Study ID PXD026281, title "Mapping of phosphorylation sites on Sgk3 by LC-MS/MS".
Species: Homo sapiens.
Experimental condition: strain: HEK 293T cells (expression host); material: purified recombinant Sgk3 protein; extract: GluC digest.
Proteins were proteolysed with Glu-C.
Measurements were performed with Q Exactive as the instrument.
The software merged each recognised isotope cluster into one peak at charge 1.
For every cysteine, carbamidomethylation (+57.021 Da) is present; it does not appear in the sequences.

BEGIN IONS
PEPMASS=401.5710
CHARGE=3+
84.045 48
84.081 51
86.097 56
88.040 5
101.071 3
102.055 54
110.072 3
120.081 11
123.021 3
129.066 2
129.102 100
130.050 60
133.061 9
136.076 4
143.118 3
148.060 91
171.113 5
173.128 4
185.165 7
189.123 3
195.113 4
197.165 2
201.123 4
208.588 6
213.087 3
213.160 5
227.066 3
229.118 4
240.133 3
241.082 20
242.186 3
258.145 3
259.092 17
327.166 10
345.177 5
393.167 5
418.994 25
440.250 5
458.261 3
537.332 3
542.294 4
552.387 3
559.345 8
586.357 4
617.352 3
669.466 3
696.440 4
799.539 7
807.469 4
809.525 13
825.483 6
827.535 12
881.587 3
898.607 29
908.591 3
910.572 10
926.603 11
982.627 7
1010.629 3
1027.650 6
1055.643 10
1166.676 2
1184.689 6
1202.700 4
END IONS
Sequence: [Acetyl]-SKSLKKLVEE
Confidence: near certain
Mods: acetylation on the N-terminus | Formula: C53H95N13O18 | Error: -0.5 ppm | Matched intensity: 66% | From protein: Ras suppressor protein 1 (RSU1, Q15404) | Position in protein: 2-11 | Protein's organism: Homo sapiens | Precursor neutral mass: 1201.691 Da | Residues whose order the peaks leave open: K6-L7
Fragment annotation: 84.045 = immonium E-H2O | 84.081 = immonium K-NH3 | 86.097 = immonium L/I | 102.055 = a1 | 130.050 = b1 | 148.060 = y1 | 173.128 = int(SL-CO) | 185.165 = int(LV-CO) | 201.123 = int(SL) | 213.160 = int(LV) | 229.118 = int(VE) | 240.133 = b2-H2O | 242.186 = int(LK) | 258.145 = b2 | 259.092 = y2-H2O | 327.166 = b3-H2O | 345.177 = b3 | 440.250 = b4-H2O | 458.261 = b4 | 537.332 = y9^2+ | 586.357 = b5 | 617.352 = y5 | 696.440 = b6-H2O | 799.539 = a7 | 809.525 = b7-H2O | 827.535 = b7 | 898.607 = a8 | 908.591 = b8-H2O | 926.603 = b8 | 1027.650 = a9 | 1055.643 = b9 | 1202.700 = precursor